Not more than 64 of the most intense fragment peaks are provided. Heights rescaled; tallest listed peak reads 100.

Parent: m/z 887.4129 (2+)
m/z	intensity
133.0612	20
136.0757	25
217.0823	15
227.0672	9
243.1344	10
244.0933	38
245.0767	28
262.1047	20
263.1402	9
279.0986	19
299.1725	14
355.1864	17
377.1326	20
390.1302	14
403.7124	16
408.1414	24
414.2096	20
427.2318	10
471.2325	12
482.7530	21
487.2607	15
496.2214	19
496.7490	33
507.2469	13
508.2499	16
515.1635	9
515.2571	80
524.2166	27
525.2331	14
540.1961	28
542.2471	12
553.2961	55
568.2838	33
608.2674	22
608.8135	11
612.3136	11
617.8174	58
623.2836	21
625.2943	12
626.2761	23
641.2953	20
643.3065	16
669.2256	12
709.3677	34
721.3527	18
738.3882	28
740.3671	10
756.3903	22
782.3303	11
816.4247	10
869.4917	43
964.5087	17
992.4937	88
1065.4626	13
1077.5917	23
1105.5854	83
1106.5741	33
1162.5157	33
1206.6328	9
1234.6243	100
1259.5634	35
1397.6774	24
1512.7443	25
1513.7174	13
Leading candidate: AADRTPPPWLEYDEN (very strong)
Modified residues: none
Chemical formula: C79H112N20O27
Calculated monoisotopic mass: 1772.8006 Da
Precursor error: +6.0 ppm
Share of listed intensity explained: 65%
Cleavages seen: 11 of 14
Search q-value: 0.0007
Termini: one end was not made by the enzyme
Fragment ions:
133.0612	20	y1
136.0757	25	Imm-Y
217.0823	15	none
227.0672	9	none
243.1344	10	int. LE
244.0933	38	y2-H2O
245.0767	28	y2-NH3
262.1047	20	y2
263.1402	9	none
279.0986	19	int. YD
299.1725	14	none
355.1864	17	b7^2+
377.1326	20	y3
390.1302	14	int. EYD-H2O
403.7124	16	b8^2+
408.1414	24	int. EYD
414.2096	20	b4
427.2318	10	none
471.2325	12	none
482.7530	21	none
487.2607	15	a5
496.2214	19	none
496.7490	33	b9^2+
507.2469	13	none
508.2499	16	none
515.1635	9	none
515.2571	80	b5
524.2166	27	none
525.2331	14	none
540.1961	28	y4
542.2471	12	none
553.2961	55	b10^2+
568.2838	33	none
608.2674	22	none
608.8135	11	b11-H2O^2+
612.3136	11	b6
617.8174	58	b11^2+
623.2836	21	none
625.2943	12	none
626.2761	23	none
641.2953	20	none
643.3065	16	none
669.2256	12	none
709.3677	34	b7
721.3527	18	none
738.3882	28	none
740.3671	10	none
756.3903	22	none
782.3303	11	y6
816.4247	10	none
869.4917	43	none
964.5087	17	a9
992.4937	88	b9
1065.4626	13	y8
1077.5917	23	a10
1105.5854	83	b10
1106.5741	33	none
1162.5157	33	y9
1206.6328	9	a11
1234.6243	100	b11
1259.5634	35	y10
1397.6774	24	b12
1512.7443	25	none
1513.7174	13	none

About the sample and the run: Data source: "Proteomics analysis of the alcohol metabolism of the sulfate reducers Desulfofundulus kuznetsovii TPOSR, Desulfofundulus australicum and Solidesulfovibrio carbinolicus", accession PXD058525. The sample: organism: Desulfofundulus kuznetsovii; strain: TPOSR; material: cells; genotype: wild type; treatment: electron donor: butanol; dose: 5 mM; medium: sulfate basal medium with cobalt and vitamin B12; time: mid-exponential phase; setting: 55 °C. Enzymatic digestion was performed using trypsin. Spectra from Orbitrap Exploris 480, fragmentation method HCD.